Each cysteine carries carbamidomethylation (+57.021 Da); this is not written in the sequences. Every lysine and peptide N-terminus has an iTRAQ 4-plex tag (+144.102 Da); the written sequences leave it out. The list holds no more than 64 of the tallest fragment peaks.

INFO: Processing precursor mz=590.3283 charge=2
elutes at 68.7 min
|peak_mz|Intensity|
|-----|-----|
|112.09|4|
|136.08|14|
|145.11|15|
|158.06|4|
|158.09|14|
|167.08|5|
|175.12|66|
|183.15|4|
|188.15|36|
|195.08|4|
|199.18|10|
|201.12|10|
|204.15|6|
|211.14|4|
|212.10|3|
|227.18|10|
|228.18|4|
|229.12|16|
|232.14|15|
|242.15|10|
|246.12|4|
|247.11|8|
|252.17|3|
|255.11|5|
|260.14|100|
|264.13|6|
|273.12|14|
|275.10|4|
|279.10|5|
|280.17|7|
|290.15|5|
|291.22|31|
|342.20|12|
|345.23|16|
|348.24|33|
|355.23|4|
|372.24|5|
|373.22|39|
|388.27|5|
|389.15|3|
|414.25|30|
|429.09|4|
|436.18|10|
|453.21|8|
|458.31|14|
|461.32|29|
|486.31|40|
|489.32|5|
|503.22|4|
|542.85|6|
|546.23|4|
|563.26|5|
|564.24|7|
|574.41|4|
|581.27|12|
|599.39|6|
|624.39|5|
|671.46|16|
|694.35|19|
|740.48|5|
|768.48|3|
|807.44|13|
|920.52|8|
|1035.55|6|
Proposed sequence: DILIQYDR - 99%
Modified residues: only the fixed ones
Chemical formula: C50[13C]3H86N13[15N]O16
Precursor error: +0.3 ppm
Matched intensity: 58%
Cleavages seen: 7 of 7
Protein's organism: Homo sapiens
Measured neutral mass: 1178.642 Da
Order not fixed by the main ion series: none
Labelled peaks:
175.12,y1
290.15,y2
453.21,y3
581.27,y4
694.35,y5
807.44,y6
920.52,y7
260.14,b1
373.22,b2
486.31,b3
599.39,b4
158.09,y1-NH3
273.12,y2-NH3
436.18,y3-NH3
563.26,y4-H2O
564.24,y4-NH3
232.14,a1
345.23,a2
458.31,a3
199.18,int IL-CO
227.18,int IL
242.15,int IQ
279.10,int YD
355.23,int LIQ
112.09,imm. R-NH3
136.08,imm. Y
145.11,cleaved tag

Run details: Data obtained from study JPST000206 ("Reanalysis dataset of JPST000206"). Sample organism: Homo sapiens. Digestion of the proteins employed trypsin. Spectra from LTQ Orbitrap Velos.